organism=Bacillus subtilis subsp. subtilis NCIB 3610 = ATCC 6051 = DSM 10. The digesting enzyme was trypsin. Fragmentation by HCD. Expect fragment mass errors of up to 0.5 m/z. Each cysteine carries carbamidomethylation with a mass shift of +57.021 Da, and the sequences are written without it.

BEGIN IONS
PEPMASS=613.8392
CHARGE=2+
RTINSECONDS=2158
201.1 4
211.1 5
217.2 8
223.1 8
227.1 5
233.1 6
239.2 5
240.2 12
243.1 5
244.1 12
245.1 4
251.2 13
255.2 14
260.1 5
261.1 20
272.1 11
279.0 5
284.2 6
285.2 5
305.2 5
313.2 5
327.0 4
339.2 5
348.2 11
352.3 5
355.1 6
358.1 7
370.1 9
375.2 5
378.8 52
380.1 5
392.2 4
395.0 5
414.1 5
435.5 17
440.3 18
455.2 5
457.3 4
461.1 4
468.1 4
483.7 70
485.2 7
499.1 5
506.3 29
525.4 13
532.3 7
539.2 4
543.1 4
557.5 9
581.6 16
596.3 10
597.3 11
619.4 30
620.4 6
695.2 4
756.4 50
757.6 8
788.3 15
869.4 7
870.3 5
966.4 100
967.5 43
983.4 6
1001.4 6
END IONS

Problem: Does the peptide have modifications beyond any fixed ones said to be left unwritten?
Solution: Yes: oxidation on M2.

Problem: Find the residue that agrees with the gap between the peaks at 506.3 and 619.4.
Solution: The gap comes to 113.1. The residue that fits is leucine or isoleucine (L/I), residue mass 113.1.

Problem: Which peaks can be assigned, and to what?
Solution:
- y2 +PR, 272.1
- y4 +AY, 506.3
- y5 +L, 619.4
- y6 +H, 756.4
- y6++, 378.8
- y7++ +I, 435.5
- y8 +P, 966.4
- y8++, 483.7
- y9++ +M(+15.99), 557.5
- b2 +LM(+15.99), 261.1
- b3 +P, 358.1
- y2-NH3, 255.2
- b2-H2O, 243.1
- b2-NH3, 244.1
- a2, 233.1
- y5 isotope, 620.4
- y8 isotope, 967.5

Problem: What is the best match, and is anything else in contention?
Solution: LM(+15.99)PIHLAYPR
ID confidence: 0.99

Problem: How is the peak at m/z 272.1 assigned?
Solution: The signal at m/z 272.1 is annotated y2: the last 2 residues (PR), charge 1+.